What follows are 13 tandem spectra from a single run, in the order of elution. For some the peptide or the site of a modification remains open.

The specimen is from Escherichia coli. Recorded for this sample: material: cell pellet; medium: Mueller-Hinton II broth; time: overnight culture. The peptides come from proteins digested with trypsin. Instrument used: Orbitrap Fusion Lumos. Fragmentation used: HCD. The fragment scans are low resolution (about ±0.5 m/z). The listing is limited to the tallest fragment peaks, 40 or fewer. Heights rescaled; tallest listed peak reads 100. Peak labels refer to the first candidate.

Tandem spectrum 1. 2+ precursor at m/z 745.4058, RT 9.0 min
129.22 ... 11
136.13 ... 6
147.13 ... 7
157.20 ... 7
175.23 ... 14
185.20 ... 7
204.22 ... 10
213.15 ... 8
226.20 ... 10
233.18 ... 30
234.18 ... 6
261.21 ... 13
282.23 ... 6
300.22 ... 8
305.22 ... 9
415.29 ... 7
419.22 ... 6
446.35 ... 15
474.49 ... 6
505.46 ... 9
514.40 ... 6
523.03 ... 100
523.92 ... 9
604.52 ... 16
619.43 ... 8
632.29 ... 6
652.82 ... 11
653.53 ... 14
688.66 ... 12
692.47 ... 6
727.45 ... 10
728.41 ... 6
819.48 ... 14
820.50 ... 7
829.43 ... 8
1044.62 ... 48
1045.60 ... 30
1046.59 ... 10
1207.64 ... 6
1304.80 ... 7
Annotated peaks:
y1 +R 175.23
y5 619.43
y7 +AE 819.48
y9 +PQ 1044.62
y9(2+) 523.03
y10 +Y 1207.64
y10(2+) 604.52
y11 +P 1304.80
y11(2+) 652.82
y12(2+) +A 688.66
b2 +IA 185.20
b3 +P 282.23
a5 514.40
immonium Y 136.13
y7 13C 820.50
y9 13C 1045.60
Leading candidate: IAPYPQAEKGMKR picked at isotope +1, probability 99%

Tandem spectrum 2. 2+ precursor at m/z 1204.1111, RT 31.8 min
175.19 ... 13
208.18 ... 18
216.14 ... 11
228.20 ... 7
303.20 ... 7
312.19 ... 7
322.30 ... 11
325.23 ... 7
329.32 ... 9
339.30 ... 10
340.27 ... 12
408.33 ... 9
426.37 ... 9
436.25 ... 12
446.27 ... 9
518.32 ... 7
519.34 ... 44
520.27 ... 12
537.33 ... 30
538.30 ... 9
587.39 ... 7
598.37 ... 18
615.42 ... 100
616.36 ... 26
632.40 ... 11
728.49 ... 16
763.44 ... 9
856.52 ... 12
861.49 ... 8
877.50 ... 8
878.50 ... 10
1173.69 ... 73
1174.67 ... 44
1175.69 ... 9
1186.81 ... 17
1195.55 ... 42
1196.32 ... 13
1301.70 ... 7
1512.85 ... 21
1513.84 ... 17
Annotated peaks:
y1 +R 175.19
y2 +Q 303.20
y4 +SQ 518.32
y5 +P 615.42
y6 +I 728.49
y7 +Q 856.52
y10 +PGY 1173.69
y10(2+) 587.39
y11 +Q 1301.70
y13 +PN 1512.85
b3 +QPI 339.30
y5-NH3 598.37
b2-H2O 208.18
b3-NH3 322.30
b4-NH3 436.25
b5-NH3 537.33
b7-H2O 763.44
b8-H2O 877.50
b8-NH3 878.50
prec-H2O(2+) 1195.55
b5-NH3 13C 538.30
y5 13C 616.36
y10 13C 1174.67
y13 13C 1513.84
Leading candidate: QPINTLNNPNQPGYQIPSQQR, probability 99%

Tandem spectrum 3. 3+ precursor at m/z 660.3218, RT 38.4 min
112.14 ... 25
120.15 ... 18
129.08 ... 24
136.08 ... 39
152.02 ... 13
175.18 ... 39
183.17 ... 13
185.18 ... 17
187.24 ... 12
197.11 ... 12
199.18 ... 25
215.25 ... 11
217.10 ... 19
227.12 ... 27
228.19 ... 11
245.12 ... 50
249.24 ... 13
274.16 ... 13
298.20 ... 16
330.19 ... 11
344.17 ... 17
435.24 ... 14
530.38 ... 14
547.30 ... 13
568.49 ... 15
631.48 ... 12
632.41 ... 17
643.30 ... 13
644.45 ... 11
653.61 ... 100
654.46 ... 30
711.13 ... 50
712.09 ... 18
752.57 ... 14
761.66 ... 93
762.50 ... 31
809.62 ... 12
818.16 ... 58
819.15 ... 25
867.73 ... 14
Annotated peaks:
y1 +R 175.18
y4 +RTD 547.30
y4(2+) 274.16
y9(2+) 568.49
y11(2+) +GI 653.61
y12(2+) +D 711.13
y13(2+) +T 761.66
y14(2+) +L 818.16
y15(2+) +V 867.73
b2 +ED 245.12
b3 +V 344.17
y13-H2O(2+) 752.57
b2-H2O 227.12
a2 217.10
y4-NH3 or a5 530.38
immonium F 120.15
Leading candidate: EDVLTDGIQTFPDRTDR picked at isotope +1, probability 95%

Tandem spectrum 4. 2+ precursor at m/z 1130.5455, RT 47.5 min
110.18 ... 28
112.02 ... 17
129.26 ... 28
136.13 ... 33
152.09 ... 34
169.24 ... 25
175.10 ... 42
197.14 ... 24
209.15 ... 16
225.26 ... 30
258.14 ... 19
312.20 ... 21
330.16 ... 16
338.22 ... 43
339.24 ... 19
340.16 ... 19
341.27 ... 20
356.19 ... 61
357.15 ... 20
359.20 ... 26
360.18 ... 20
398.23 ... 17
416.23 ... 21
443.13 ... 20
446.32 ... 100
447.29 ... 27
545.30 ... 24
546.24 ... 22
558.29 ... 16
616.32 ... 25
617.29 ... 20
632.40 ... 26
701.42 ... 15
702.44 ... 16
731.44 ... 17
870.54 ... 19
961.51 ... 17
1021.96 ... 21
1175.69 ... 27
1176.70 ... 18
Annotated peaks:
y1 +R 175.10
y4 +GTL 446.32
y6 +AD 632.40
y7 +V 731.44
y9 +TE 961.51
y11 +TL 1175.69
b3 +FAH 356.19
b4 +S 443.13
b5 +N(deam) 558.29
b3-H2O 338.22
immonium H 110.18
b3 13C 357.15
y4 13C 447.29
y11 13C 1176.70
Leading candidate: FAHSN(deam)GQLNDTLTEVADGTLR, probability 85%

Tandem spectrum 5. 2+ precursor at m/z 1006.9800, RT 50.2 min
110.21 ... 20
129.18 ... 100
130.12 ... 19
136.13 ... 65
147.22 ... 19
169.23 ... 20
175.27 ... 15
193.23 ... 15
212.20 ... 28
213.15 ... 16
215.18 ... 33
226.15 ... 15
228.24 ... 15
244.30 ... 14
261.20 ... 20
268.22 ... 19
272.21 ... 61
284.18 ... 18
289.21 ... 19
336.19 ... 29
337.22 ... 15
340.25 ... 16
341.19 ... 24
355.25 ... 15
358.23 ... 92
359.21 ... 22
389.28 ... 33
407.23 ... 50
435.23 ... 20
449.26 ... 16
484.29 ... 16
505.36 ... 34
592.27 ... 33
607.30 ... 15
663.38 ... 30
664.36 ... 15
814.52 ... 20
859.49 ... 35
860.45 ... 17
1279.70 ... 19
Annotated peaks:
y1 +K 147.22
y2 +N 261.20
y3 +P 358.23
y4 +F 505.36
y5 +S 592.27
y6 +A 663.38
y8 +PV 859.49
b2 +VN(deam) 215.18
b3 +G 272.21
b4 +Y 435.23
y1-H2O 129.18
y3-H2O 340.25
y3-NH3 341.19
a4 407.23
immonium Y 136.13
y3 13C 359.21
y6 13C 664.36
y8 13C 860.45
Leading candidate: VN(deam)GYIC(cam)QGFNPVASFPNK, probability 95%

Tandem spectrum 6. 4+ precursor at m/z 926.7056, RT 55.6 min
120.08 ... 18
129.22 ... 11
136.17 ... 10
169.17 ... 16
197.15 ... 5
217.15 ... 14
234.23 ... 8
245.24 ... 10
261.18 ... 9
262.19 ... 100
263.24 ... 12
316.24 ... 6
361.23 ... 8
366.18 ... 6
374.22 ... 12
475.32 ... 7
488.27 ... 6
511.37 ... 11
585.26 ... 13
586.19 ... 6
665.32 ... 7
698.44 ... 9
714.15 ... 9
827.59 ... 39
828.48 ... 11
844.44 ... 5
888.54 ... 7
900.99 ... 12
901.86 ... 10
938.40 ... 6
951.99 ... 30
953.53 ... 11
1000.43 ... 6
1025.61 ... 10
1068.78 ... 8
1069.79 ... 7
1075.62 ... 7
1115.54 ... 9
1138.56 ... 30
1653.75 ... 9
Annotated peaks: no assignments
Leading candidate: no confident match

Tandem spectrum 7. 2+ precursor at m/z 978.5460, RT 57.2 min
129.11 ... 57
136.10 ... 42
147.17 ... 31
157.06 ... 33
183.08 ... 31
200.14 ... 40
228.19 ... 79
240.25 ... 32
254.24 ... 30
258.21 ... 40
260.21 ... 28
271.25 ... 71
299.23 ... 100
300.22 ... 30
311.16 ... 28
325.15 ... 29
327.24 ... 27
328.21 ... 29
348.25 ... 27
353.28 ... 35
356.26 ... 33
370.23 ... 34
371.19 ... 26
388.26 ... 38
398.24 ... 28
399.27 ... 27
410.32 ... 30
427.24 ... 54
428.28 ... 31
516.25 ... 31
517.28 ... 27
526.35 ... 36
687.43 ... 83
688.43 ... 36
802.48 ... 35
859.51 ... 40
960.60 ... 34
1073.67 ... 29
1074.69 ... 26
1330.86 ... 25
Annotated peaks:
y1 +K 147.17
y2 +I 260.21
y4 +GA 388.26
y7 +GLE 687.43
y8 +N(deam) 802.48
y9 +G 859.51
y10 +T 960.60
y11 +L 1073.67
y14 +TGV 1330.86
b2 +VG 157.06
b3 +A 228.19
b4 +A 299.23
b5 +V 398.24
b7 +GA 526.35
a2 129.11
a3 200.14
a4 271.25
y4-H2O or a5 370.23
y7 13C 688.43
Leading candidate: VGAAVGAVTGVLTGN(deam)GLEGAIK picked at isotope +1, probability 90%

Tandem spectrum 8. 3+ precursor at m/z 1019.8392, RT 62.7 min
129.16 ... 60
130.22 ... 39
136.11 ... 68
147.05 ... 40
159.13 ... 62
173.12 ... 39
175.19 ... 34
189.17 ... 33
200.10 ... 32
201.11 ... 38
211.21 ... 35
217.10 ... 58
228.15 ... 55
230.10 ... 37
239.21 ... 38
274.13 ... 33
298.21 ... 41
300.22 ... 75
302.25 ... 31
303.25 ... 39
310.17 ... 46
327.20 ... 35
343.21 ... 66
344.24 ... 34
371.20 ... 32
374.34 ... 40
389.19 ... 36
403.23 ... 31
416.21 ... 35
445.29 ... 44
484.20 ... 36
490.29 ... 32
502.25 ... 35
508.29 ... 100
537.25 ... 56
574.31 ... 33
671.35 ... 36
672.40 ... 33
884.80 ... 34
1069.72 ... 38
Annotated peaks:
y1 +K 147.05
y2 +Y 310.17
y4 +PT 508.29
y5 +Y 671.35
b2 +IN 228.15
b3 +D 343.21
a2 200.10
immonium Y 136.11
immonium W 159.13
Leading candidate: INDWASIYGVVGVGYGKFQTTEYPTYK picked at isotope +1, probability 55%

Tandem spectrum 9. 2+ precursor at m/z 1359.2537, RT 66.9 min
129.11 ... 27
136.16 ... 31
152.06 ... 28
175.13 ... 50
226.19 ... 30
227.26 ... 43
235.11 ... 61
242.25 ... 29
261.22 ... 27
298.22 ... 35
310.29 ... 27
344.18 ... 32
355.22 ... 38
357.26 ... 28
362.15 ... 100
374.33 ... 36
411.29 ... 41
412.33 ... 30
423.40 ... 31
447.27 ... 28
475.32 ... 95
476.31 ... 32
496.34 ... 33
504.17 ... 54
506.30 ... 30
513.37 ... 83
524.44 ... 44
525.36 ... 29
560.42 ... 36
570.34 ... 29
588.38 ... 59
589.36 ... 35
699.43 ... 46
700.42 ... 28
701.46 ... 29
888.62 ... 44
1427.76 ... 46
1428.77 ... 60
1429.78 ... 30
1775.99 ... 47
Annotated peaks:
y1 +R 175.13
y5 513.37
y6 +W 699.43
y13 1428.77
y16 +PHI 1775.99
y16(2+) 888.62
b3 +LTM(ox) 362.15
b4 +L 475.32
b5 +L 588.38
b6 +L 701.46
y5-NH3 496.34
b3-H2O 344.18
b5-H2O 570.34
a4 447.27
a5 560.42
b4 13C 476.31
y13 13C 1429.78
Leading candidate: LTM(ox)LLLQLPHIGQ(deam)VQC(cam)GVWPAAVR, probability 35% / LTM(ox)LLLQLPHIGQVQ(deam)C(cam)GVWPAAVR, probability 30% / LTM(ox)LLLQLPHIGQVQC(cam)GVWPAAVR picked at isotope +1, probability 25%
Either deamidation, or the instrument picked a heavier isotope.

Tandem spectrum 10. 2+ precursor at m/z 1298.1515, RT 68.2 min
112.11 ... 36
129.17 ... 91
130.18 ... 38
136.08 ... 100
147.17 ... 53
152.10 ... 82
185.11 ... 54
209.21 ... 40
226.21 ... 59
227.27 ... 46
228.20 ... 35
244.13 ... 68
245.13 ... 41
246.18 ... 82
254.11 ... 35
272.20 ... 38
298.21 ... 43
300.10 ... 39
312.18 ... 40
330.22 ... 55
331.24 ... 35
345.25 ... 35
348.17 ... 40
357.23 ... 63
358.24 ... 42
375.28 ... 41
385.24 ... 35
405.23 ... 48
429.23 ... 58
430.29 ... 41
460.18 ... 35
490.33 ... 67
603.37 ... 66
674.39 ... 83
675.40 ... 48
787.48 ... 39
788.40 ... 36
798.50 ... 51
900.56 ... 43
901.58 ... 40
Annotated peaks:
y1 +K 147.17
y2 +V 246.18
y3 +E 375.28
y4 +D 490.33
y5 +L 603.37
y6 +A 674.39
y7 +L 787.48
y8 +L 900.56
b2 +DK 244.13
y1-H2O 129.17
immonium Y 136.08
y6 13C 675.40
Leading candidate: DKPSYGMATDMQGNVVLLALDEVK picked at isotope +1, probability 90%

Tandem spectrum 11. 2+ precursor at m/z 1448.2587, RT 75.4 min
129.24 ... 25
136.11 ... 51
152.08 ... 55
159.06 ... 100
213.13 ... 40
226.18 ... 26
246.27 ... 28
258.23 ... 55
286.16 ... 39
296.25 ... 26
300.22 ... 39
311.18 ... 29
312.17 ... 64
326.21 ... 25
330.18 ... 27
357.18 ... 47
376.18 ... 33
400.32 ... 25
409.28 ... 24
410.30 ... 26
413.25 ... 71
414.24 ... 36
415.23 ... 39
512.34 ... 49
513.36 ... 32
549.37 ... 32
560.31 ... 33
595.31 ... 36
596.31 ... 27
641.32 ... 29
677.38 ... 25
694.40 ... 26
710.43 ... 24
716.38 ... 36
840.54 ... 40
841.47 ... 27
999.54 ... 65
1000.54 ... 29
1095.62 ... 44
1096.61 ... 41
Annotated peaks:
y2 +VK 246.27
y5 +TSD 549.37
y6 +Q 677.38
y7 +Y 840.54
y10 +GVV 1095.62
b3 +LLW 413.25
b4 +V 512.34
b5 +E 641.32
y1-H2O 129.24
immonium Y 136.11
immonium W 159.06
y7 13C 841.47
Leading candidate: LLWVEQVTVPDYLAGNGVVYQTSDVK picked at isotope +2, probability 75% / LLWVEQVTVPDYLAGN(deam)GVVYQTSDVK picked at isotope +1, probability 10%
Either deamidation, or the instrument picked a heavier isotope.

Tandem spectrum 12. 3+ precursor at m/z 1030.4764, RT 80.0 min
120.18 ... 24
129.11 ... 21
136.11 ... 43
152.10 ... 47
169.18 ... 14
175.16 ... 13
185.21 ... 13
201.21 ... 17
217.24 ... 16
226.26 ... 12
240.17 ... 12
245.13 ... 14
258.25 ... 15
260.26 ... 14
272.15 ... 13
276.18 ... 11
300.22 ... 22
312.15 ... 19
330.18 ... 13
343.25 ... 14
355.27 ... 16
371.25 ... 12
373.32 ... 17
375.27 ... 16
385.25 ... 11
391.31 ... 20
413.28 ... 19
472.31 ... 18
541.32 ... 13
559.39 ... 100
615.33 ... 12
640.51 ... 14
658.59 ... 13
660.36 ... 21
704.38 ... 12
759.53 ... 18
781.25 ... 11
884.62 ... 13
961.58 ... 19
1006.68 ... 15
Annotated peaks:
y2 +LK 260.26
y3 +D 375.27
y8 1006.68
b10(2+) 615.33
b13(2+) +SPF 781.25
y1-H2O 129.11
a3 258.25
immonium F 120.18
immonium Y 136.11
Leading candidate: GDIHYHDLDYSPFFPMFNC(cam)MLIDLK picked at isotope +1, probability 85%

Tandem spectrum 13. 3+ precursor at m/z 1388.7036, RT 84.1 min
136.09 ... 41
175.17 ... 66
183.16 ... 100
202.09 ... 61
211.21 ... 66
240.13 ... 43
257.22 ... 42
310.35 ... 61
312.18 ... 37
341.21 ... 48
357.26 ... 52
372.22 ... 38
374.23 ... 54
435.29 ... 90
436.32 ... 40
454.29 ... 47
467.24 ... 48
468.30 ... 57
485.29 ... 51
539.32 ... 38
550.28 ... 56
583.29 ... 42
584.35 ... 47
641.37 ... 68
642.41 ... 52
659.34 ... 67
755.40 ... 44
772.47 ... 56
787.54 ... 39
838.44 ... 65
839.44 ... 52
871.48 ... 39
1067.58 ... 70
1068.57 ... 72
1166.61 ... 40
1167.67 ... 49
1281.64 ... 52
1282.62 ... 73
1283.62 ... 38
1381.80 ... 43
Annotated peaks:
y1 +R 175.17
y3 +FL 435.29
y4 +D 550.28
y7 +SSN 838.44
y9 +TQ 1067.58
y10 +V 1166.61
y11 +D 1281.64
b2 +SN 202.09
b7 659.34
b9 +LV 871.48
b8-NH3 755.40
y11(2+) or b7-H2O 641.37
b8 or y13(2+) 772.47
immonium Y 136.09
Leading candidate: SNVTEGALVQNGQATALATVQQLDPIYVDVTQSSNDFLR picked at isotope +1, probability 35% / SNVTEGALVQNGQATALATVQQLDPIYVDVTQSSN(deam)DFLR, probability 25% / SNVTEGALVQN(deam)GQATALATVQQLDPIYVDVTQSSNDFLR, probability 15% / SNVTEGALVQNGQATALATVQQLDPIYVDVTQ(deam)SSNDFLR, probability 10%